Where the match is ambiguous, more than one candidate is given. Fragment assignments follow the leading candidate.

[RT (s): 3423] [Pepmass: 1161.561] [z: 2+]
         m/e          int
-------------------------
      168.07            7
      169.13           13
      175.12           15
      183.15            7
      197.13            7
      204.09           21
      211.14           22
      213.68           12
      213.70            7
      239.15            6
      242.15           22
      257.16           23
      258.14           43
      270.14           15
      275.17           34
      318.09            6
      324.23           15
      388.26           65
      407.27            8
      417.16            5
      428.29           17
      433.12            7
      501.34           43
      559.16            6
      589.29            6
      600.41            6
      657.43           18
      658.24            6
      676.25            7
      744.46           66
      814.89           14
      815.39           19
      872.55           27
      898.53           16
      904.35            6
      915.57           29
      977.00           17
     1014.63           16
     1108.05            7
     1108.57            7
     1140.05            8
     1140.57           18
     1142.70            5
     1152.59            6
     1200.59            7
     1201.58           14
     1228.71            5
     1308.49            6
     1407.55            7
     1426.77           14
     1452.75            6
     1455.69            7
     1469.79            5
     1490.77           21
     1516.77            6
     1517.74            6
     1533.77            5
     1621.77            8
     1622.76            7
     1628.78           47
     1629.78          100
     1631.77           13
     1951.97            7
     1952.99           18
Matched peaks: 275.17: y2 +QK; 388.26: y3 +I; 501.34: y4 +I; 600.41: y5 +V; 657.43: y6 +G; 744.46: y7 +S; 915.57: y8 +K(+43.01); 1014.63: y9 +V; 1142.70: y10 +Q; 1533.77: y13 +DM(+15.99)E; 417.16: b4; 676.25: b7 +DGS; 904.35: b9 +LD; 1308.49: b12 +M(+15.99)EQ; 1407.55: b13 +V; 257.16: y2-H2O; 258.14: y2-NH3; 898.53: y8-NH3; 1469.79: y13-CH4SO; 1516.77: y13-NH3; 658.24: b7-H2O; 318.09: int. SDD; 433.12: int. SDDD
Best match: VSDDDGSLDM(+15.99)EQVK(+43.01)SGVIIQK
ID confidence: 0.90
Mods: oxidation on M10 and carbamylation on K14
Theoretical neutral mass: 2321.1057 Da
Intensity explained: 41%
Cleavages seen: 13 of 20
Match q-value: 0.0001
Protein: Actin-modulator (DPMN_004108, A0A9D4RVD9)
Residues: 329-349

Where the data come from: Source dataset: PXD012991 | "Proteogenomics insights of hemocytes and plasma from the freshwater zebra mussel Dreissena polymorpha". Biological source: Dreissena polymorpha. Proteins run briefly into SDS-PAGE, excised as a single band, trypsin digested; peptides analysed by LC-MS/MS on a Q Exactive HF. The protease here was trypsin.